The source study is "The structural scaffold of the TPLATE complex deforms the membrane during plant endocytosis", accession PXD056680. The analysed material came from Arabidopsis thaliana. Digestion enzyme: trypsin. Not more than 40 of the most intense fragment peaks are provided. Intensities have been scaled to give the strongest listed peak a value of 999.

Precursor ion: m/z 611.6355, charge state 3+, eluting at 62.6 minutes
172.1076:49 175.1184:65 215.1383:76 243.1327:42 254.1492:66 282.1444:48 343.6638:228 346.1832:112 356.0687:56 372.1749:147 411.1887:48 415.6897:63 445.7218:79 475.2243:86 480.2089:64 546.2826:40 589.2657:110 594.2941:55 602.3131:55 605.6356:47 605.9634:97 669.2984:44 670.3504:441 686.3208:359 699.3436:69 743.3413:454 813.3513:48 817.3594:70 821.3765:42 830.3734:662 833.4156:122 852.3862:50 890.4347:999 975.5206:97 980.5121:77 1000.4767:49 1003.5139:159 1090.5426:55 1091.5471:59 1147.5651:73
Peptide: [+57.0215]-RLEVDYGLSGPNEGNR (unlikely, 35%) / RLE[+57.0215]VDYGLSGPNEGNR (unlikely, 25%) / RLEVD[+57.0215]YGLSGPNEGNR (unlikely, 15%)
The fragments leave the site open.
Measured neutral mass: 1831.885 Da
Labelled peaks (best match):
172.1076 49 ?
175.1184 65 y1
215.1383 76 int. LE-CO
243.1327 42 int. LE
254.1492 66 ?
282.1444 48 ?
343.6638 228 y6^2
346.1832 112 y3
356.0687 56 ?
372.1749 147 y7^2
411.1887 48 ?
415.6897 63 y8^2
445.7218 79 b7^2
475.2243 86 y4
480.2089 64 ?
546.2826 40 ?
589.2657 110 y5
594.2941 55 ?
602.3131 55 ?
605.6356 47 parent-H2O^3
605.9634 97 parent-NH3^3
669.2984 44 y6-NH3
670.3504 441 b5
686.3208 359 y6
699.3436 69 ?
743.3413 454 y7
813.3513 48 y8-NH3
817.3594 70 ?
821.3765 42 b15-NH3^2
830.3734 662 y8
833.4156 122 b6
852.3862 50 ?
890.4347 999 b7
975.5206 97 a8
980.5121 77 ?
1000.4767 49 y10
1003.5139 159 b8
1090.5426 55 b9
1091.5471 59 b9+i
1147.5651 73 b10